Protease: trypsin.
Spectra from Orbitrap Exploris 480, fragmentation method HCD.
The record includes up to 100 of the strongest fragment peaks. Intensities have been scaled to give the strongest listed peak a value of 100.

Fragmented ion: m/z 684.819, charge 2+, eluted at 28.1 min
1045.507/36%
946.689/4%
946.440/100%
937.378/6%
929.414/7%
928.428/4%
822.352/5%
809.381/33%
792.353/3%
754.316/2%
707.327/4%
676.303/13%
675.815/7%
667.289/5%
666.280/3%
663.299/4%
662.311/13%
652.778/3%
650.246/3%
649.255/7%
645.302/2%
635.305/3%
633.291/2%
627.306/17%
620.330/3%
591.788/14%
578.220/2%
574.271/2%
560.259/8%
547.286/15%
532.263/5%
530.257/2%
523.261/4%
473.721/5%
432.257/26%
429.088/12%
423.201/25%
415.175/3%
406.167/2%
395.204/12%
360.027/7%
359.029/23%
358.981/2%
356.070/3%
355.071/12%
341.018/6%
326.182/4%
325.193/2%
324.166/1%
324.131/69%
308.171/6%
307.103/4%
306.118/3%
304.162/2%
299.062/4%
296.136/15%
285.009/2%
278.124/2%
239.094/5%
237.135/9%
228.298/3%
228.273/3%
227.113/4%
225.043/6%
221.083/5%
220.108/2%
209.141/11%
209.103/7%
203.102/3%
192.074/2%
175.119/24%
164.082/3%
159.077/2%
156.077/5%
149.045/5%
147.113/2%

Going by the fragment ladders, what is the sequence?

A precursor at m/z 684.819 with charge 2+ means a neutral mass of 1367.623 Da.

y series, C-terminal residue first, counted from water plus a proton (19.018):
y1 175.119: +156.101 = R
y2 304.162: +129.043 = E
y3 432.257: +128.095 = K
y4 547.286: +115.029 = D
y5 662.311: +115.025 = D
y6 809.381: +147.070 = F
y7 946.440: +137.059 = H
y8 1045.507: +99.067 = V
MH+ exceeds the last y ion by 323.12, corresponding to possibly H + W

b series, reading in from the N-terminus, initial value a proton (1.007):
b? 324.131: +323.124 = possibly H + W
b? 423.201: +99.070 = V
b? 560.259: +137.058 = H
b? 707.327: +147.068 = F
b? 822.352: +115.025 = D
b? 937.378: +115.026 = D
(MH+ - H2O) less the final b ion: 413.24 = residues left unassigned

Combined: <gap 323.124>VHFDDKER. These steps give only the mass of each gap.

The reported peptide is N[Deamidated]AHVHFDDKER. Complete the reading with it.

323.124 = N[Deamidated]AH (calculated 323.123)
Peptide mass: 1367.622 Da (calculated).

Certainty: 99%
What each peak is: y(7) (946.440), b(3) (324.131), y(8) (1045.507), y(6) (809.381), y(3) (432.257), b(4) (423.201), y(1) (175.119), y(10)(2+) (627.306), a(3) (296.136), y(4) (547.286), y(9)(2+) (591.788), y(5) (662.311), precursor-NH3(2+) (676.303), a(4) (395.204), int. HV-CO (209.141), int. HV (237.135), b(5) (560.259), y(7)-NH3 (929.414), int. AH (209.103), precursor-H2O(2+) (675.815), int. AHV (308.171), b(8) (937.378), y(7)(2+) (473.721), a(5) (532.263), b(7) (822.352), b(3)-NH3 (307.103), y(7)-H2O (928.428), b(6) (707.327), y(8)(2+) (523.261), b(3)-H2O (306.118), y(6)-NH3 (792.353), y(2) (304.162), a(2) (159.077), y(4)-NH3 (530.257)